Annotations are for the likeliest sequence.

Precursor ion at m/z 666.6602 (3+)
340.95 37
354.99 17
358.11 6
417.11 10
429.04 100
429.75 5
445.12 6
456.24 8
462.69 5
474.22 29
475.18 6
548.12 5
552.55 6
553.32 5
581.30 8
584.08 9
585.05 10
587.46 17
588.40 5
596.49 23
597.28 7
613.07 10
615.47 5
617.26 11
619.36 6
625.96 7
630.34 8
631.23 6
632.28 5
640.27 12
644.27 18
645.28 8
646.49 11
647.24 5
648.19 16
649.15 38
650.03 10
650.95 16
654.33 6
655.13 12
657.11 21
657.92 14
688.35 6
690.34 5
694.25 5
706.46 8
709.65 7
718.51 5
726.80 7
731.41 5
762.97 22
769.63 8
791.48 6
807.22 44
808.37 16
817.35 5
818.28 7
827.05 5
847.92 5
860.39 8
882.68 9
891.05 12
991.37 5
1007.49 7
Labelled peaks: 417.11 is y3 | 474.22 is y4 | 644.27 is y6 | 731.41 is y7 | 860.39 is y8 | 991.37 is y9 | 596.49 is y11 2+ | 817.35 is y15 2+ | 891.05 is y16 2+ | 694.25 is b6 | 807.22 is b7 | 1007.49 is b9 | 706.46 is b13 2+ | 762.97 is b14 2+ | 847.92 is b16 2+ | 456.24 is y4-H2O | 587.46 is y11-H2O 2+ or y5 | 475.18 is y4 M+1 | 645.28 is y6 M+1 | 808.37 is b7 M+1
Best candidate: GC(cam)FSELISLMESGLGLER
Confidence in the match: 99%
Modifications: carbamidomethylation on C2 | Monoisotopic mass: 1996.9598 Da | Observed mass: 1996.959 Da

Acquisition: Proteolysis: trypsin. Dissociation method: CID. Fragments were measured at unit resolution, so match them within 0.5 m/z.